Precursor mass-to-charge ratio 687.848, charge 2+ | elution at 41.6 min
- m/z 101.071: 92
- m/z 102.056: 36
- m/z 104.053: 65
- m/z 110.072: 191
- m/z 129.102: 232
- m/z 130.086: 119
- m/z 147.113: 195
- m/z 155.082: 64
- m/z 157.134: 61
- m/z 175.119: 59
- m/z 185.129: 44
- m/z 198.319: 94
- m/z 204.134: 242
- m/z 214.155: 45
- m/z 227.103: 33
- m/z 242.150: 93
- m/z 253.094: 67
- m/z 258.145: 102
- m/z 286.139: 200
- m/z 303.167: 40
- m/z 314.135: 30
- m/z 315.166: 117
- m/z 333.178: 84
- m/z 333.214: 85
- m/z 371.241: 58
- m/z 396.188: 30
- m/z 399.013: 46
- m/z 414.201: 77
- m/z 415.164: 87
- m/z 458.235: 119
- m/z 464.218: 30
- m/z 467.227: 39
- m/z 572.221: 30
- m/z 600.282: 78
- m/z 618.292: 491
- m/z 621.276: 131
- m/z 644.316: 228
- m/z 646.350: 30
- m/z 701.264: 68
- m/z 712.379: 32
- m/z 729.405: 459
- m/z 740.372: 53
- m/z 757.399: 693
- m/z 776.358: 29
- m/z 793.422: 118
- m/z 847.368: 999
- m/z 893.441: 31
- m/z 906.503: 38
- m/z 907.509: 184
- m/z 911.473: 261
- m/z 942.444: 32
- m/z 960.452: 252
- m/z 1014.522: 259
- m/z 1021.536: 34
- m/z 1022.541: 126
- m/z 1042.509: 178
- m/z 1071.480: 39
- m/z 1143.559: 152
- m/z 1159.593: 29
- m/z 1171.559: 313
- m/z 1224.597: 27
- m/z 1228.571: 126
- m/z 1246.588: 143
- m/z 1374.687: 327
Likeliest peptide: RATEWLPGMEGK (secure, 99%)
Share of listed intensity explained: 56% | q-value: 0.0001
Fragment ions:
- imm E, 102.056
- imm M, 104.053
- y1-H2O, 129.102
- y1-NH3, 130.086
- y1, 147.113
- y2, 204.134
- y3-H2O, 315.166
- y3, 333.178
- int(PGME), 415.164
- b4, 458.235
- y4, 464.218
- y6-H2O, 600.282
- y6, 618.292
- b5, 644.316
- a6, 729.405
- b6-NH3, 740.372
- b6, 757.399
- b8, 911.473
- a9, 1014.522
- b9, 1042.509
- a10, 1143.559
- b10, 1171.559
- b11, 1228.571
- prec, 1374.687
Probably mixed in: DGLQLPESEEEK, 2+, precursor 687.33. Ions: b3 286.139, b4 414.201, y5 621.276, y7 847.368, y8 960.452

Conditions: Sample from Schistosoma mansoni. Protease: trypsin.